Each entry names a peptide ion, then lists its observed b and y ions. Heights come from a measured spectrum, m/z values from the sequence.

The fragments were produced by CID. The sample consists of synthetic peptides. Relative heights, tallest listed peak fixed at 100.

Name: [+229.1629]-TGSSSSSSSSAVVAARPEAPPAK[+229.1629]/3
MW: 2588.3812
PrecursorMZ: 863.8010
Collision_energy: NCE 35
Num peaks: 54
272.69 1 y3(2+)
321.21 4 y4(2+)
331.22 6 b1
356.73 1 y5(2+)
376.28 17 y1
388.24 5 b2
447.31 14 y2
469.78 3 y7(2+)
475.27 7 b3
544.37 17 y3
547.83 5 y8(2+)
562.30 9 b4
583.35 4 y9(2+)
618.87 14 y10(2+)
641.42 73 y4
649.34 10 b5
668.40 7 y11(2+)
712.46 62 y5
736.37 10 b6
753.45 6 y13(2+)
796.97 10 y14(2+)
823.40 11 b7
826.43 78 b16(2+)
840.49 10 y15(2+)
841.50 18 y6
874.95 4 b17(2+)
884.00 6 y16(2+)
910.43 7 b8
927.52 19 y17(2+)
938.55 68 y7
939.47 100 b18(2+)
974.99 26 b19(2+)
997.46 5 b9
1023.52 7 b20(2+)
1058.07 1 y20(2+)
1072.05 2 b21(2+)
1084.50 7 b10
1094.65 7 y8
1107.56 16 b22(2+)
1130.09 2 y22(2+)
1155.53 12 b11
1165.69 7 y9
1236.73 12 y10
1254.60 16 b12
1335.79 8 y11
1353.67 14 b13
1424.71 6 b14
1434.86 3 y12
1495.74 7 b15
1505.90 1 y13
1592.93 1 y14
1651.84 1 b16
1877.94 3 b18
1948.98 4 b19

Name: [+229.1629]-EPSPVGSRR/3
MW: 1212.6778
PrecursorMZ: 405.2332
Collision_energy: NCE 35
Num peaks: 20
166.11 6 y2(2+)
175.12 72 y1
209.63 2 y3(2+)
238.14 8 y4(2+)
331.22 21 y2
336.20 61 y6(2+)
359.21 73 b1
379.72 23 y7(2+)
418.25 9 y3
428.24 87 y8(2+)
456.27 13 b2
475.27 48 y4
520.29 72 b8(2+)
543.30 100 b3
574.34 12 y5
640.35 1 b4
671.39 5 y6
739.42 2 b5
796.44 2 b6
883.47 4 b7

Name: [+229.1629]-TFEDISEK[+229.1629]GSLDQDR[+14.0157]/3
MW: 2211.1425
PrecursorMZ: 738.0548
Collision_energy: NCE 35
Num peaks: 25
304.16 3 y2
331.22 8 b1
432.22 78 y3
478.29 7 b2
547.25 4 y4
581.32 39 y8(2+)
607.33 15 b3
645.85 7 y9(2+)
660.33 5 y5
689.36 16 y10(2+)
704.89 14 b8(2+)
722.36 88 b4
745.90 100 y11(2+)
747.36 95 y6
776.92 13 b10(2+)
803.42 13 y12(2+)
804.38 27 y7
833.46 13 b11(2+)
835.44 10 b5
867.94 2 y13(2+)
922.47 4 b6
941.47 18 y14(2+)
1051.51 10 b7
1161.64 1 y8
1552.83 2 b10

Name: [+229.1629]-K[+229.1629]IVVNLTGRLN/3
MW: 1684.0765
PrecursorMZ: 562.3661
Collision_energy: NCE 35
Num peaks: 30
230.14 18 y4(2+)
246.14 3 y2
280.66 5 y5(2+)
294.22 23 b1(2+)
337.20 31 y6(2+)
350.76 49 b2(2+)
394.22 3 y7(2+)
400.29 100 b3(2+)
402.25 4 y3
443.76 8 y8(2+)
449.83 54 b4(2+)
459.27 9 y4
493.29 6 y9(2+)
506.85 60 b5(2+)
549.84 10 y10(2+)
563.39 5 b6(2+)
587.43 9 b1
613.92 21 b7(2+)
642.43 21 b8(2+)
673.40 19 y6
700.51 6 b2
720.48 18 b9(2+)
777.02 4 b10(2+)
787.44 19 y7
799.58 6 b3
886.51 22 y8
898.65 4 b4
985.58 5 y9
1012.69 1 b5
1098.66 4 y10

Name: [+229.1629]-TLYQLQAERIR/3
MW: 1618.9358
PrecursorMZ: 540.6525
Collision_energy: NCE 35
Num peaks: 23
175.12 15 y1
287.18 3 y4(2+)
288.20 8 y2
322.70 3 y5(2+)
331.22 7 b1
386.72 4 y6(2+)
443.27 10 y7(2+)
444.30 49 y3
507.30 4 y8(2+)
573.35 7 y4
588.83 7 y9(2+)
607.37 49 b3
644.38 15 y5
645.37 26 y10(2+)
666.88 100 b9(2+)
723.42 48 b10(2+)
735.42 62 b4
772.44 8 y6
848.51 16 b5
885.53 3 y7
976.57 4 b6
1047.60 2 b7
1176.65 8 y9

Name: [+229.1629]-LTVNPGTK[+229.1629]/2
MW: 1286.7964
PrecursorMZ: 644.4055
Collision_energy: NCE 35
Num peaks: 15
343.25 27 b1
376.28 16 y1
444.30 30 b2
473.28 1 y7(2+)
477.32 8 y2
534.34 10 y3
543.37 38 b3
631.40 100 y4
657.41 62 b4
745.44 49 y5
754.47 3 b5
811.49 4 b6
844.51 22 y6
912.54 8 b7
945.56 45 y7

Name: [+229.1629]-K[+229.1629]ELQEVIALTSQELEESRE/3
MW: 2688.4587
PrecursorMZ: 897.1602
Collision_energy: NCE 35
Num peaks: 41
304.16 2 y2
358.74 5 b2(2+)
391.19 11 y3
415.28 4 b3(2+)
479.31 15 b4(2+)
520.24 11 y4
543.83 80 b5(2+)
587.43 2 b1
593.37 61 b6(2+)
649.28 19 y5
649.91 70 b7(2+)
685.43 100 b8(2+)
716.47 3 b2
741.97 59 b9(2+)
762.36 19 y6
792.49 20 b10(2+)
802.41 1 y14(2+)
829.55 3 b3
836.01 3 b11(2+)
866.93 1 y15(2+)
900.04 2 b12(2+)
930.96 1 y16(2+)
957.61 3 b4
964.56 34 b13(2+)
1019.46 15 y8
1021.10 24 b14(2+)
1085.62 27 b15(2+)
1086.66 12 b5
1106.50 39 y9
1150.14 25 b16(2+)
1185.72 8 b6
1193.66 11 b17(2+)
1207.54 46 y10
1271.71 2 b18(2+)
1298.81 8 b7
1320.63 22 y11
1369.85 6 b8
1391.66 22 y12
1482.93 3 b9
1504.75 11 y13
1603.82 2 y14

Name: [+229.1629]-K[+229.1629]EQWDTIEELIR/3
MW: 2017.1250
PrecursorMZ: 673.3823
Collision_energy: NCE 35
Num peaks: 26
288.20 2 y2
294.22 4 b1(2+)
358.74 29 b2(2+)
401.29 20 y3
422.77 28 b3(2+)
494.77 1 y8(2+)
515.81 9 b4(2+)
530.33 26 y4
573.32 100 b5(2+)
587.43 5 b1
623.85 26 b6(2+)
659.37 17 y5
680.39 15 b7(2+)
716.47 4 b2
744.91 44 b8(2+)
772.46 9 y6
809.43 75 b9(2+)
844.53 5 b3
865.97 57 b10(2+)
873.50 60 y7
922.51 30 b11(2+)
988.53 21 y8
1145.64 2 b5
1174.61 10 y9
1302.67 5 y10
1431.71 3 y11

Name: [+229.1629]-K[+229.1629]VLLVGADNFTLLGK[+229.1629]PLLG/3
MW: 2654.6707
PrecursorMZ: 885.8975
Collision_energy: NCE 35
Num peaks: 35
343.75 1 b2(2+)
399.26 8 y4
400.29 4 b3(2+)
456.84 4 b4(2+)
506.37 6 b5(2+)
534.88 3 b6(2+)
570.40 2 b7(2+)
570.88 3 y9(2+)
627.91 15 b8(2+)
684.93 12 b9(2+)
686.50 1 b2
756.52 11 y5
758.47 21 b10(2+)
758.95 17 y12(2+)
799.58 21 b3
808.99 38 b11(2+)
813.54 54 y6
865.53 33 b12(2+)
912.66 4 b4
922.08 63 b13(2+)
926.62 22 y7
929.06 2 y16(2+)
950.59 18 b14(2+)
1011.73 5 b5
1039.71 9 y8
1068.75 1 b6
1129.22 100 b15(2+)
1139.79 2 b7
1140.76 12 y9
1254.82 2 b8
1287.82 2 y10
1368.86 1 b9
1401.87 2 y11
1515.93 1 b10
1516.89 1 y12

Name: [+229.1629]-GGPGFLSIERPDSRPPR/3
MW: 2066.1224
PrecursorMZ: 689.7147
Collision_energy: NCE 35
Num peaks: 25
272.17 5 y2
306.68 5 y5(2+)
369.22 10 y3
412.72 5 y7(2+)
490.77 17 y8(2+)
498.29 2 b4
611.84 2 y10(2+)
612.36 34 y5
622.35 22 b10(2+)
645.36 12 b5
655.35 5 y11(2+)
727.38 12 y6
728.39 100 b12(2+)
758.44 7 b6
771.91 5 b13(2+)
813.94 2 y14(2+)
824.44 5 y7
845.47 7 b7
849.96 22 b14(2+)
862.47 7 y15(2+)
890.98 5 y16(2+)
898.49 10 b15(2+)
947.01 22 b16(2+)
958.56 2 b8
1087.60 17 b9